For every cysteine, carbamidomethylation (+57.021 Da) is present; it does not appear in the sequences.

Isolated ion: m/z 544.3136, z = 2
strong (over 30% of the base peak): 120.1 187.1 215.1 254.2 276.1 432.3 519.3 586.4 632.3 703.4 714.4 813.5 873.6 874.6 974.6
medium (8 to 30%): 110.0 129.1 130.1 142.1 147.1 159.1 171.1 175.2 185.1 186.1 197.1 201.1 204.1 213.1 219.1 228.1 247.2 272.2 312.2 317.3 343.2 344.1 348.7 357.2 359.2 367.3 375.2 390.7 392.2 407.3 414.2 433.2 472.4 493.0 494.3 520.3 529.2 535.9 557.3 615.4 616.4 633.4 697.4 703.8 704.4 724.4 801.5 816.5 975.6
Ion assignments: y1-H2O = 129.1, y1 = 147.1, a2 = 187.1, b2-H2O = 197.1, y2 = 204.1, b2 = 215.1, b3-H2O = 254.2, b3 = 272.2, a4 = 357.2, b4-H2O = 367.3, y4-H2O = 414.2, y4 = 432.3, y4 isotope = 433.2, y5 = 519.3, y5 isotope = 520.3, y6-NH3 = 615.4, y6-NH3 isotope = 616.4, y6 = 632.3, y6 isotope = 633.4, y7 = 703.4, y8 = 816.5, y9 = 873.6, y9 isotope = 874.6, y10 = 974.6, y10 isotope = 975.6
Peptide matches:
#1 ITGLALSPMGK | 99%
PTMs: none; Calculated monoisotopic mass: 1086.6107 Da; Explained intensity: 52%; Bonds covered: 9 of 10; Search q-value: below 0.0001; Protein: Fibronectin type III domain protein (Nmar_1047, A9A3L1); Order not shown by the fragments: P8-M9

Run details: This one is from Nitrosopumilus maritimus SCM1. The study asks how growth temperature and iron availability interact to shape iron requirements and iron use efficiency in the marine ammonia-oxidizing archaeon Nitrosopumilus maritimus SCM1. Cultures were grown at 23, 27 and 32 °C under low-iron (250 nM) and high-iron (1.25 µM) conditions, and whole-cell proteomes were compared. The sample: strain: SCM1; material: whole cells; medium: trace metal clean medium with 1 mM ammonia. Proteins were proteolysed with trypsin. Run on Orbitrap Fusion. Fragment tolerance: 0.5 m/z.